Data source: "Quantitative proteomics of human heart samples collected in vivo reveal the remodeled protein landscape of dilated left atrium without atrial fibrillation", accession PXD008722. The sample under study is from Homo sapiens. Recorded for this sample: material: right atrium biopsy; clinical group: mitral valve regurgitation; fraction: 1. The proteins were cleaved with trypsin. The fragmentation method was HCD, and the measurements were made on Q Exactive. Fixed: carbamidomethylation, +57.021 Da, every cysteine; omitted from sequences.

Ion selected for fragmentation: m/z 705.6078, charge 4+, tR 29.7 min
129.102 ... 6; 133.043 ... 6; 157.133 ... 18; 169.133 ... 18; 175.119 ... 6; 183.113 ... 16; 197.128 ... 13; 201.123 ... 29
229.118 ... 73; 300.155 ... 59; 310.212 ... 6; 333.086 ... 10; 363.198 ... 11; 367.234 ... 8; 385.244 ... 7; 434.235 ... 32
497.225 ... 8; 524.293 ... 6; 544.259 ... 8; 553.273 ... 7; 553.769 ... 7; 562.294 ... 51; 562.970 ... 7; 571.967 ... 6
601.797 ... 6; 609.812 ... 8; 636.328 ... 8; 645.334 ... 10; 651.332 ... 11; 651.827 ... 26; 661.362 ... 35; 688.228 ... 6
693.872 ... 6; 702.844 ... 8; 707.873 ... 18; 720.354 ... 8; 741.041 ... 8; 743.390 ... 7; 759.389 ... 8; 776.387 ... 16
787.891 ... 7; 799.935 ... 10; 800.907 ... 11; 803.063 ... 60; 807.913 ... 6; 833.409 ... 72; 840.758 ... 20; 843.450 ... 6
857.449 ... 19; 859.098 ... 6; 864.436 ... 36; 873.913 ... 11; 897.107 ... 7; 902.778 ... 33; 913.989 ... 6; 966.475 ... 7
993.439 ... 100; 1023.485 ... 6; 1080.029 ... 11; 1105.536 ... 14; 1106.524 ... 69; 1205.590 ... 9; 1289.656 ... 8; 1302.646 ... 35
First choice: LDAIGEHERPAAKEPVLCGDVQATSR (high)
Mods: only the fixed ones | Formula: C118H195N37O41S | Calculated monoisotopic mass: 2818.4032 Da | Precursor mass error: -0.4 ppm | Cleavages seen: 16 of 25 | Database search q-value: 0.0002 | Order taken from the database: G5-E6, H7-E14, T24-S25
Peak labels:
993.439 → y9
229.118 → b2
833.409 → y8
1106.524 → y10
803.063 → y22^3+
300.155 → b3
562.294 → y5
864.436 → y24^3+
661.362 → y6
1302.646 → y12
902.778 → y25^3+
434.235 → y4
201.123 → a2
651.827 → y12^2+
840.758 → y23^3+
857.449 → b16^2+
169.133 → int(PV-CO)
776.387 → y7
197.128 → int(PV)
363.198 → y3
1080.029 → b20^2+
333.086 → int(CGD)
1205.590 → y11
759.389 → b14^2+
720.354 → b20^3+
741.041 → y20^3+
497.225 → y9^2+
553.769 → y10^2+
133.043 → imm. C(cam)
175.119 → y1
913.989 → b17^2+
571.967 → b16^3+
310.212 → int(PVL)
807.913 → b15^2+